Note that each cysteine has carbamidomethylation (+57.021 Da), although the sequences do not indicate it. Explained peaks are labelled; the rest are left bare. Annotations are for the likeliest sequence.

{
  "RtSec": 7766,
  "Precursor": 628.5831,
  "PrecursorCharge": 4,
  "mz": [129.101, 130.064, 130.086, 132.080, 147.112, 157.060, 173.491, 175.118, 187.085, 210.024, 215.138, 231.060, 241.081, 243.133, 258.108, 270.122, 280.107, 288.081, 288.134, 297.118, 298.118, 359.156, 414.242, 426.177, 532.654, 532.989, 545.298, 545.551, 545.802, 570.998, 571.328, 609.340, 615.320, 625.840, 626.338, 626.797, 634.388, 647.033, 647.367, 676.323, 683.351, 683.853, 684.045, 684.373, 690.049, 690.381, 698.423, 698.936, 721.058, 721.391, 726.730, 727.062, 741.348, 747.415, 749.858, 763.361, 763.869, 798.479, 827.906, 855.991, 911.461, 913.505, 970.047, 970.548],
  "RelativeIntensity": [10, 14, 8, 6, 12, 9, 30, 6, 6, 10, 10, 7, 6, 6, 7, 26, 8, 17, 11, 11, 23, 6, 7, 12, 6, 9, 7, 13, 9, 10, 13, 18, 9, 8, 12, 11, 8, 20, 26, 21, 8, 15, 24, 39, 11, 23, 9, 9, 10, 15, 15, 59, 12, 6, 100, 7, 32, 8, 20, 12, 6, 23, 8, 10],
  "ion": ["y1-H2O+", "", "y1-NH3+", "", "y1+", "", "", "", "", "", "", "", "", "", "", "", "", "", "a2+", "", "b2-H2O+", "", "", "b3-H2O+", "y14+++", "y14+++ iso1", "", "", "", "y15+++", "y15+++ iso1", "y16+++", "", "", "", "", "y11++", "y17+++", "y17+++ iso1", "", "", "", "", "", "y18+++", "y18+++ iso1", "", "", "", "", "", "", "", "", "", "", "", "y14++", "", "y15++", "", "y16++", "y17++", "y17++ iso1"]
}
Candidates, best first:
* EWQELDDAEKAQREPLLTLVK	probable
PTMs: none | Error: +0.6 ppm | Matched intensity: 30% | Bonds covered: 7 of 20 | From protein: 26S proteasome non-ATPase regulatory subunit 2 (Psmd2, Q8VDM4) | Taxon: Mus musculus | Precursor neutral mass: 2510.303 Da | Residues whose order the peaks leave open: E1-Q3, A8-K10, A11-V20

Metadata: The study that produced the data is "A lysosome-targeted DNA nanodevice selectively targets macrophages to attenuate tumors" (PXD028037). The sample material stems from Mus musculus. For digestion, trypsin was used. The fragmentation method was HCD, and the measurements were made on Orbitrap Fusion Lumos.